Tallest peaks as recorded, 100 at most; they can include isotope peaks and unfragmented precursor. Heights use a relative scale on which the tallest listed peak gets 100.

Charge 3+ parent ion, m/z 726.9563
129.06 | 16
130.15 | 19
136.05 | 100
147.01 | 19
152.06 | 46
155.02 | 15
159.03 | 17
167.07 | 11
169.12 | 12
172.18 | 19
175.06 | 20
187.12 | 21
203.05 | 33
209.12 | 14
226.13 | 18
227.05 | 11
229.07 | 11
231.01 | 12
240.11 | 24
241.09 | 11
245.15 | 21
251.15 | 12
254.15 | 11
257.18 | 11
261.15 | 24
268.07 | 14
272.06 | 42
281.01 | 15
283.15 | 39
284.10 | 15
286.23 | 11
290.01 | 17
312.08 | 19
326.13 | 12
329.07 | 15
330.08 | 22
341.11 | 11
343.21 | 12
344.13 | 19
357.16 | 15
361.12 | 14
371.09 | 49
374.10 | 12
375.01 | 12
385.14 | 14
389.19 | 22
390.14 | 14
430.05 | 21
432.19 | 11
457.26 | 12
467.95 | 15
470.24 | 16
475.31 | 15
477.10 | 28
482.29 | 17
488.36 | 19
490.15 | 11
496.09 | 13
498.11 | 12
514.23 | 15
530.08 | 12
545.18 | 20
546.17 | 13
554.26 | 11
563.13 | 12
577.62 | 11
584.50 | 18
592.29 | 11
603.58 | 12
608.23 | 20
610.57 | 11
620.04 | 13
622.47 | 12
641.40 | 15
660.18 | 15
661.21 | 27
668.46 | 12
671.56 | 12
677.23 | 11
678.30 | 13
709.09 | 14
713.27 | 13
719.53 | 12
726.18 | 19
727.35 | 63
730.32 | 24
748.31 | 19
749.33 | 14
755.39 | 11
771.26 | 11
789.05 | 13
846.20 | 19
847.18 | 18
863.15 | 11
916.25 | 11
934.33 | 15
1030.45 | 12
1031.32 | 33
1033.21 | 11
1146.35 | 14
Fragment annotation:
ion	m/z
y1 +K	147.01
y2 +N	261.15
y3 +E	390.14
y5 +DS	592.29
b2 +MA	203.05
b4 +SV	389.19
y1-H2O	129.06
y7-H3PO4	748.31
y9-H3PO4	934.33
b3-H2O	272.06
b4-H2O	371.09
b5-H2O	470.24
a2	175.06
Peptide call: MASVVPGQFDDADSS[Phospho]DSENK (prob. 0.65); or MASVVPGQFDDADS[Phospho]SDSENK (prob. 0.35)
Positional isomers that this scan does not fully resolve.
Species: Mus musculus | Observed mass: 2177.847 Da

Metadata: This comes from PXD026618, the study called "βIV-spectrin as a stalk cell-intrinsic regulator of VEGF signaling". Species sampled: Mus musculus. Conditions of this sample: material: endothelial cells; extract: phosphopeptide enrichment, TiO2. Mass spectrometer: Orbitrap Fusion Lumos. Fragment tolerance: 0.5 m/z.